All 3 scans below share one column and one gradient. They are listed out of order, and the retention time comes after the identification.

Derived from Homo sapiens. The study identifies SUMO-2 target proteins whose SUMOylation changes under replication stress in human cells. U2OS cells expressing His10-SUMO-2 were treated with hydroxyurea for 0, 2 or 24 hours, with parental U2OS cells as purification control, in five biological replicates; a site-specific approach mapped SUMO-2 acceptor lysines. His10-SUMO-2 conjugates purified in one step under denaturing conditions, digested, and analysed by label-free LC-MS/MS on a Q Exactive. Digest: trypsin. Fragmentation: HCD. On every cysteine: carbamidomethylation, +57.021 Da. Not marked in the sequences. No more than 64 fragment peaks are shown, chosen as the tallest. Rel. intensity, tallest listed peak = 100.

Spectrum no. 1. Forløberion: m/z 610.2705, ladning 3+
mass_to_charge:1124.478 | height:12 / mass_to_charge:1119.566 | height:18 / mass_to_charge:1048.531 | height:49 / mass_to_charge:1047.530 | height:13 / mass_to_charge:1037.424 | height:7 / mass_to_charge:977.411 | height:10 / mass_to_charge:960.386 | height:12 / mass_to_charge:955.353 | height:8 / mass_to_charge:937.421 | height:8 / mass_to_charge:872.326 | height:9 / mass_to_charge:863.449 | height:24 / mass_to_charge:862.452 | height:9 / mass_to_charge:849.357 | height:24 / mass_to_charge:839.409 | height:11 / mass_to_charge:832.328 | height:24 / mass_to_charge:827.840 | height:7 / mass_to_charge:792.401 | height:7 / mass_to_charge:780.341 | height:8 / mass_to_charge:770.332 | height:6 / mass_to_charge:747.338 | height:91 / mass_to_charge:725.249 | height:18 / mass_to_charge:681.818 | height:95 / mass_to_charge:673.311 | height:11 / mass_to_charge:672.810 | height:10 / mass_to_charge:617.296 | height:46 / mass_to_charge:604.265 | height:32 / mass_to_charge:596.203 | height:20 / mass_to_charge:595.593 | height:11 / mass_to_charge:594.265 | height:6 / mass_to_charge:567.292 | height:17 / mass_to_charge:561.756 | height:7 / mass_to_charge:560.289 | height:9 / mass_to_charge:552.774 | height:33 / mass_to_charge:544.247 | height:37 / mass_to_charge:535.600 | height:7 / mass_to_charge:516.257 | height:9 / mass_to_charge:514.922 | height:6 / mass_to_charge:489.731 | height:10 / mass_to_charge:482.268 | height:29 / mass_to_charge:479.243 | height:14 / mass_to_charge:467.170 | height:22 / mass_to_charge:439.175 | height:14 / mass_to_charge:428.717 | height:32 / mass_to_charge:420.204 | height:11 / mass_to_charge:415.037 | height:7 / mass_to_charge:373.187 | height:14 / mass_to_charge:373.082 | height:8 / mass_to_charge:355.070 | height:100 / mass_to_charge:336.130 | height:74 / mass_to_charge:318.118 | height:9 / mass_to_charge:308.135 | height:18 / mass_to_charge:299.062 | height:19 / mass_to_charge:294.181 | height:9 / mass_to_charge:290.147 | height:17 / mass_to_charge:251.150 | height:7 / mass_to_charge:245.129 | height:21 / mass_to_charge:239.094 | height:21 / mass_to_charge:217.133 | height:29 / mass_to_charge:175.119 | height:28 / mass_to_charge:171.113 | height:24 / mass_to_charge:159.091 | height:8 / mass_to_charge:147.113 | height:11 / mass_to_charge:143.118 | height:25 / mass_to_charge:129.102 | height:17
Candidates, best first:
1. (pyro)-QSHMEEFTPPSREDR [secure, 99%]
What each peak is: y1 at 175.12 | y2 at 290.15 | y7²⁺ at 428.72 | y8²⁺ at 479.24 | y9²⁺ at 552.77 | y10²⁺ at 617.30 | y11²⁺ at 681.82 | y12²⁺ at 747.34 | y13³⁺ at 544.25 | b3 at 336.13 | b4 at 467.17 | b6 at 725.25 | b7 at 872.33 | b13²⁺ at 770.33 | b14²⁺ at 827.84 | y7-NH3 at 839.41 | y7-NH3²⁺ at 420.20 | y11-H2O²⁺ at 672.81 | y11-NH3²⁺ at 673.31 | b3-H2O at 318.12 | b8-H2O at 955.35 | a3 at 308.14 | a4 at 439.18 | parent-H2O³⁺ at 604.27 | int PPSRE at 567.29
RT: 41.2 min

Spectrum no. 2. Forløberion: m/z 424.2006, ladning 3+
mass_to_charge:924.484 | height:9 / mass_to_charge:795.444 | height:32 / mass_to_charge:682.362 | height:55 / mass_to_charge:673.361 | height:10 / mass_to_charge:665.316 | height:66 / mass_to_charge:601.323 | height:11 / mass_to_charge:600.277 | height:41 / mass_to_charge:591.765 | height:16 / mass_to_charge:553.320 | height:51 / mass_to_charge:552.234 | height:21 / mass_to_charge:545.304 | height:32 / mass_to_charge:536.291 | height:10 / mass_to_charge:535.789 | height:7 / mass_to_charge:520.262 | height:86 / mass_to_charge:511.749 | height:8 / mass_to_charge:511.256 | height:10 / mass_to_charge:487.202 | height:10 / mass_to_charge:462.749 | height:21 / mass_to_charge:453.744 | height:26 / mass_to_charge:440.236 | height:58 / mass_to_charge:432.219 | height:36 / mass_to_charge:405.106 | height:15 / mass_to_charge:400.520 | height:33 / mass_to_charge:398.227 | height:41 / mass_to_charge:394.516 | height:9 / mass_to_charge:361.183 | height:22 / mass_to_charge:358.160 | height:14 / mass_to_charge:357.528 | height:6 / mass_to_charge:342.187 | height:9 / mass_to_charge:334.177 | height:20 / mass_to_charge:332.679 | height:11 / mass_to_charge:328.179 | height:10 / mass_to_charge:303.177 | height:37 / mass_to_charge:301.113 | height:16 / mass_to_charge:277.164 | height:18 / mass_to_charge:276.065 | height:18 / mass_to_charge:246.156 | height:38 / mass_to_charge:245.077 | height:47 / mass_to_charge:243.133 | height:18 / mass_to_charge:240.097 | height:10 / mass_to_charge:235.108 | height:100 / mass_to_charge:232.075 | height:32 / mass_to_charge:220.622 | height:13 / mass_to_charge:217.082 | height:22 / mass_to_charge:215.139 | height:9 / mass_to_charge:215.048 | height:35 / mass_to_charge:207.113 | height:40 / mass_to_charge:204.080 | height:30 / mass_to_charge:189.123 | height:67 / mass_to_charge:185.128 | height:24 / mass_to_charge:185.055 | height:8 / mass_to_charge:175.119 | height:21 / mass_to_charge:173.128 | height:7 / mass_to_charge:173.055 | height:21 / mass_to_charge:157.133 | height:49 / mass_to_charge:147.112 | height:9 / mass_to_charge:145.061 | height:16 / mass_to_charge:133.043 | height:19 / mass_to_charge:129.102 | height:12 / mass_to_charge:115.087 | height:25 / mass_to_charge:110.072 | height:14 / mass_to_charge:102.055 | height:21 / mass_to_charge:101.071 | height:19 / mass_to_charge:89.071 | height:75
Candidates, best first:
1. ACDELELHQR [secure, 99%]
What each peak is: y1 at 175.12 | y2 at 303.18 | y3 at 440.24 | y3²⁺ at 220.62 | y4 at 553.32 | y4²⁺ at 277.16 | y5 at 682.36 | y6 at 795.44 | y6²⁺ at 398.23 | y7 at 924.48 | y7²⁺ at 462.75 | y8²⁺ at 520.26 | y9²⁺ at 600.28 | y9³⁺ at 400.52 | b2 at 232.08 | y4-NH3 at 536.29 | y5-H2O²⁺ at 332.68 | y7-H2O²⁺ at 453.74 | y8-H2O²⁺ at 511.26 | y8-NH3²⁺ at 511.75 | y9-NH3²⁺ at 591.77 | a2 at 204.08 | int DEL at 358.16 | int CDE at 405.11 | int DELE at 487.20 | imm(Q) at 101.07 | imm(E) at 102.06 | imm(H) at 110.07 | imm(C(cam)) at 133.04
RT: 24.7 min

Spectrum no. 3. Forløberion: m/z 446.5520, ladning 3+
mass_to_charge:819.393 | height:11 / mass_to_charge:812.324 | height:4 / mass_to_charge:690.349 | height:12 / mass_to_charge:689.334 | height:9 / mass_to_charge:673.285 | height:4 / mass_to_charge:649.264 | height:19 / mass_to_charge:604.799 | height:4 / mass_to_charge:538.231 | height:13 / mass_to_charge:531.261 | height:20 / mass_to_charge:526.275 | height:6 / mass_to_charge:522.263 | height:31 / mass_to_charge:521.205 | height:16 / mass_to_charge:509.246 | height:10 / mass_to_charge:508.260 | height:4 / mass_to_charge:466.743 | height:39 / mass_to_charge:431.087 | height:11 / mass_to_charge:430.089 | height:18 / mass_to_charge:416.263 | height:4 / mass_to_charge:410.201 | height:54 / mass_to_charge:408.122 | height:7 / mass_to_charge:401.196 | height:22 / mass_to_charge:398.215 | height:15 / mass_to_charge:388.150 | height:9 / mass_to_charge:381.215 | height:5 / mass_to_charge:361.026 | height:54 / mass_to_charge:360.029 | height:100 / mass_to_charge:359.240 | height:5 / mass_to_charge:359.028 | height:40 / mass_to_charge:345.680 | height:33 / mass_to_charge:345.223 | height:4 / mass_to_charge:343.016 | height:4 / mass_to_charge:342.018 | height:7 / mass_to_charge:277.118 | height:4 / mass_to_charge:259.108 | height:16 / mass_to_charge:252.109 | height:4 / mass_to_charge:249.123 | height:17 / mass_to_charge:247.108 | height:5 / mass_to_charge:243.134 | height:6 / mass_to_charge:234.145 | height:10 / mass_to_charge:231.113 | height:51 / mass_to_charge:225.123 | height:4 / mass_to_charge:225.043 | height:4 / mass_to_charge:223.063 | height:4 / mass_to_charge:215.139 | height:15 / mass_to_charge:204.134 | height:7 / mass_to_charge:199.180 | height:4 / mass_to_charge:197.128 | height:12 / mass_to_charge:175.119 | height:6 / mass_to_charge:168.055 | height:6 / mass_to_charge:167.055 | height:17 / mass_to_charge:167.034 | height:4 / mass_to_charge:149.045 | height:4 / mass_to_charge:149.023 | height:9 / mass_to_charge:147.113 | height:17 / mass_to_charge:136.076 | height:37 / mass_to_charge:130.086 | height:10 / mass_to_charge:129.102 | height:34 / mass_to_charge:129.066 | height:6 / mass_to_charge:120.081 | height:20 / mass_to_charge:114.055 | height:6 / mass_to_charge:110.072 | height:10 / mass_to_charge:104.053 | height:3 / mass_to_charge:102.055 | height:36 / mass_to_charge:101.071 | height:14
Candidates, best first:
1. EFEIEGDRGASK [probable, 90%]
What each peak is: y1 at 147.11 | y2 at 234.15 | y7 at 690.35 | y7²⁺ at 345.68 | y8 at 819.39 | y8²⁺ at 410.20 | y9²⁺ at 466.74 | y10²⁺ at 531.26 | y11²⁺ at 604.80 | b2 at 277.12 | y1-H2O at 129.10 | y1-NH3 at 130.09 | y8-H2O²⁺ at 401.20 | y10-H2O²⁺ at 522.26 | b2-H2O at 259.11 | b3-H2O at 388.15 | a1 at 102.06 | a2 at 249.12 | imm(F) at 120.08
RT: 27.9 min